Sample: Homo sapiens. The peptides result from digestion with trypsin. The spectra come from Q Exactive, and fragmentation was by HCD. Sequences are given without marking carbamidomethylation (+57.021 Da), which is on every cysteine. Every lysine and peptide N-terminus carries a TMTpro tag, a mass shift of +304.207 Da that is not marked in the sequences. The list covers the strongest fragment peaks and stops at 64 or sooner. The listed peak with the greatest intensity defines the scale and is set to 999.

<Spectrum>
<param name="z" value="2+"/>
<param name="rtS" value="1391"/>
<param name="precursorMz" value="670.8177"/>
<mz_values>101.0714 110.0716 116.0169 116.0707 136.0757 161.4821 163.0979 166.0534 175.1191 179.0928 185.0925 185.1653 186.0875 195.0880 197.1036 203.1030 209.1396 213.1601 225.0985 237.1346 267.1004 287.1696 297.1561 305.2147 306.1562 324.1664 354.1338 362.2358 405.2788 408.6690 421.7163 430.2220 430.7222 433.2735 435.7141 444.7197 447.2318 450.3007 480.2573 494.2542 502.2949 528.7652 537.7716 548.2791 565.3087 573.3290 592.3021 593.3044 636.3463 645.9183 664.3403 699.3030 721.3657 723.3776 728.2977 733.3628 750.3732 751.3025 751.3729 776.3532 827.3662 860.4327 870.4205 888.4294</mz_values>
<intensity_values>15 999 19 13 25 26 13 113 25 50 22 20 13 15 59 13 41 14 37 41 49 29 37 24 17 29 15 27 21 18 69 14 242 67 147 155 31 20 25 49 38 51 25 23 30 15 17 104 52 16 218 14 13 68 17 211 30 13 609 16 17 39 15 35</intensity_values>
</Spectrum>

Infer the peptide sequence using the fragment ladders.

The precursor sits at m/z 670.8177 with charge 2+, so the neutral mass is 1339.621 Da.

y ions, from the C-terminus, starting at water plus a proton (19.018):
y1 166.0534: +147.0356 = M(+15.99)
y2 267.1004: +101.0470 = T
y3 354.1338: +87.0334 = S
How far from the last y ion to MH+? 986.49 = an unassigned stretch

b-ion series, N-terminus onward, starting at 1.007 (a proton):
b1 362.2358: +361.2285 = G with the terminal +304.21
b2 433.2735: +71.0377 = A
b3 593.3044: +160.0309 = C(+57.02)
b4 664.3403: +71.0359 = A
b5 751.3729: +87.0326 = S
b6 888.4294: +137.0565 = H

Across the two ladders, b 888.4294 to the complement of y 354.1338: 99.07 = V

Answer: the peptide is GACASHVSTM[Oxidation], with calculated mass 1339.619 Da.

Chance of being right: 99%
Peak labels:
110.0716	immonium H
166.0534	y1
197.1036	int(SH-28)
203.1030	y2-64
209.1396	int(HV-28)
225.0985	int(SH)
237.1346	int(HV)
267.1004	y2
305.2147	tag ion
306.1562	int(SHV-18)
324.1664	int(SHV)
354.1338	y3
362.2358	b1
405.2788	a2
433.2735	b2
435.7141	b6-18^2
444.7197	b6^2
494.2542	b7^2
528.7652	b8-18^2
537.7716	b8^2
565.3087	a3
593.3044	b3
636.3463	a4
664.3403	b4
723.3776	a5
733.3628	b5-18
751.3729	b5
860.4327	a6
870.4205	b6-18
888.4294	b6